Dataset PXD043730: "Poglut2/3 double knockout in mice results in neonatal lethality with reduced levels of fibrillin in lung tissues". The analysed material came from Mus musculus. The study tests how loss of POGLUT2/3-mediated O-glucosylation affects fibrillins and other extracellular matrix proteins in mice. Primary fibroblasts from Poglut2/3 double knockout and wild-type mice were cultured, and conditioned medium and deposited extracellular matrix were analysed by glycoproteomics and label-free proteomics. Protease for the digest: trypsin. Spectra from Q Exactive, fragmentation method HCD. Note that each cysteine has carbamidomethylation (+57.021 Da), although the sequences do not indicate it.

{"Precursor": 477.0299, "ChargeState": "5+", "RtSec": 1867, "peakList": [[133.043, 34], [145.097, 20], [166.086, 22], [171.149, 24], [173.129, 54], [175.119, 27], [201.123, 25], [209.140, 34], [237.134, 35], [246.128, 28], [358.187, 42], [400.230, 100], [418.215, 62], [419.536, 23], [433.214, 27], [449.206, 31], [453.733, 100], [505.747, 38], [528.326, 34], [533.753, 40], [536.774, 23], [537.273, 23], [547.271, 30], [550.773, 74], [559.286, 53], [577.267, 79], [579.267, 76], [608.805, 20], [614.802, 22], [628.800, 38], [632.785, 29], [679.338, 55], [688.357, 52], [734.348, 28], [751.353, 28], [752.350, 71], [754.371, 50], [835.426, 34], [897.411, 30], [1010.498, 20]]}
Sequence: HVKKEEDSFQSCAFCKPQR (firm)
Mods: only the fixed ones | Theoretical neutral mass: 2380.1052 Da | Precursor mass error: +3.3 ppm | Intensity explained: 46% | Backbone bonds with an ion: 10 of 18 | Protein's organism: Mus musculus | Measured neutral mass: 2380.113 Da
Peak annotations: {"133.043": "immonium C(cam)", "175.119": "y1", "209.140": "a2", "237.134": "b2", "400.230": "y3", "418.215": "y6^2", "453.733": "y7^2", "528.326": "y4", "533.753": "y8^2", "550.773": "b9^2", "577.267": "y9^2", "614.802": "b10^2", "632.785": "y10-NH3^2", "688.357": "y5", "835.426": "y6"}